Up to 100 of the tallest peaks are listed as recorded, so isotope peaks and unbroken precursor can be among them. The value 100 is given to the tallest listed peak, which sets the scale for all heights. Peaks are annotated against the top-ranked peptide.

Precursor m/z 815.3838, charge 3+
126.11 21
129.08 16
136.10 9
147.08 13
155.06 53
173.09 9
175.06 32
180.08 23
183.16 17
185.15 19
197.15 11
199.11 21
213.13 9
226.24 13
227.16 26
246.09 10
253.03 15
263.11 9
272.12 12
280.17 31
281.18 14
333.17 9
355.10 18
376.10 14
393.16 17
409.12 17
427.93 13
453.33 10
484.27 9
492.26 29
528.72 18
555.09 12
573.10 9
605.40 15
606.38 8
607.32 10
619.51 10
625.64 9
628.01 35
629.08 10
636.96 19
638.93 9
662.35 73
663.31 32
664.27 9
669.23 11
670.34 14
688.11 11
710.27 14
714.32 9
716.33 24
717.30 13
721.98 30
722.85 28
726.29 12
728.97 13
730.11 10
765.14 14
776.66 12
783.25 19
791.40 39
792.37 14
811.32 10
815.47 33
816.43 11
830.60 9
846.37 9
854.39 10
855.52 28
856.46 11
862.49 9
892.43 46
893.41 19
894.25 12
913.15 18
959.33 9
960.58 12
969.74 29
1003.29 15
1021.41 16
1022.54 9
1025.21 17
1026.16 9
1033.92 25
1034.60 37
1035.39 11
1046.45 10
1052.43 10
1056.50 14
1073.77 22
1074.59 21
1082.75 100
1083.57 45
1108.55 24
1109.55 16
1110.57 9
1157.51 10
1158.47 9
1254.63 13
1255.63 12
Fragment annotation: 1082.75 y19++ | 662.35 y6 | 892.43 y8 | 791.40 y7 | 175.06 y1 | 663.31 y6 iso1 | 280.17 b3-H3PO4 | 969.74 y17++ | 492.26 y4 | 855.52 y15++ | 1033.92 y18++ | 1108.55 y10 | 893.41 y8 iso1 | 913.15 y16++ | 393.16 y3 | 183.16 b2-H3PO4 | 1021.41 y9 | 1109.55 y10 iso1 | 605.40 y5 | 253.03 a2 | 792.37 y7 iso1 | 246.09 y2 | 1022.54 y9 iso1
Ranked matches:
#1 S(ph)LPELDRDKSDSETEGLVFAR (0.99)
Mods: phosphorylation on S1
Formula: C100H163N28O41P
Calculated monoisotopic mass: 2443.1268 Da
Precursor mass error: +1.1 ppm
Matched intensity: 36%
Protein match: Band 4.1-like protein 1 (Epb41l1, Q9WTP0)
Precursor neutral mass: 2443.130 Da
Order taken from the database: S1-L2, R7-D11

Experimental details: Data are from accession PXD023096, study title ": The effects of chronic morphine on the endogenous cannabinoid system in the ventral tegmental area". The biological material was derived from Rattus norvegicus. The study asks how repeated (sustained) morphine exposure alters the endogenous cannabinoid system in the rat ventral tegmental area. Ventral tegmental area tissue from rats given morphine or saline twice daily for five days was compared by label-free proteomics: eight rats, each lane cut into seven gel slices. Sample details: strain: Sprague Dawley; material: ventral tegmental area tissue; extract: RIPA lysate, SDS-PAGE in-gel trypsin digest. Spectra were acquired on Orbitrap Fusion Lumos. Fragment tolerance: 0.5 m/z.